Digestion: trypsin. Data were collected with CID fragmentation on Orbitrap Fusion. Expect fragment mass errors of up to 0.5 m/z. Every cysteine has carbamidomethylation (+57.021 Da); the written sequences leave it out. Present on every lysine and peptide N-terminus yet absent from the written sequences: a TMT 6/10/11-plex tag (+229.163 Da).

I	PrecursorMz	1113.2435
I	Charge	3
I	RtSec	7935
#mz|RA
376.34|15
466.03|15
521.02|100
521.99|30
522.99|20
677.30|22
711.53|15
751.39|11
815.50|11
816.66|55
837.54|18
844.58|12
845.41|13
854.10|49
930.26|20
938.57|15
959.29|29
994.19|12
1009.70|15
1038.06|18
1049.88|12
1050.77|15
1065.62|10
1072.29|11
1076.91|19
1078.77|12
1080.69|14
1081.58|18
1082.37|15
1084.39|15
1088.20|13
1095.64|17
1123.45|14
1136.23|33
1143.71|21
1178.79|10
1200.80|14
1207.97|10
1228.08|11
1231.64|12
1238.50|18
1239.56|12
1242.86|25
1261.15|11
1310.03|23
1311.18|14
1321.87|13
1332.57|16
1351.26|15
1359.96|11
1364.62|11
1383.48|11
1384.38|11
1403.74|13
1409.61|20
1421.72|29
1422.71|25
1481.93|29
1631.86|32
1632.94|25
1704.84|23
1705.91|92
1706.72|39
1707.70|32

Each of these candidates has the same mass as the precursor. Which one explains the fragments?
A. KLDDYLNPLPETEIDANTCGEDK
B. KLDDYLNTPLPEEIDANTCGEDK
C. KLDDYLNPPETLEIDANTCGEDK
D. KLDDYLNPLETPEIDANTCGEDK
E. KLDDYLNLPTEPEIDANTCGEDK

Choose B, KLDDYLNTPLPEEIDANTCGEDK. Matches among the b and y ions: 17 for A, 24 for B, 17 for C, 17 for D and 21 for E.

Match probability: 0.99
Peak identities:
mz,ion
376.34,y1
677.30,y4
1123.45,y8
1238.50,y9
854.10,y13++
959.29,y15++
1009.70,y16++
815.50,b3
1421.72,b8
711.53,b8++
1631.86,b10
816.66,b10++
994.19,b13++
1050.77,b14++
1143.71,b16++
1200.80,b17++
1359.96,b20++
1481.93,b22++
1403.74,b8-H2O
1239.56,y9 M+1
1422.71,b8 M+1
1632.94,b10 M+1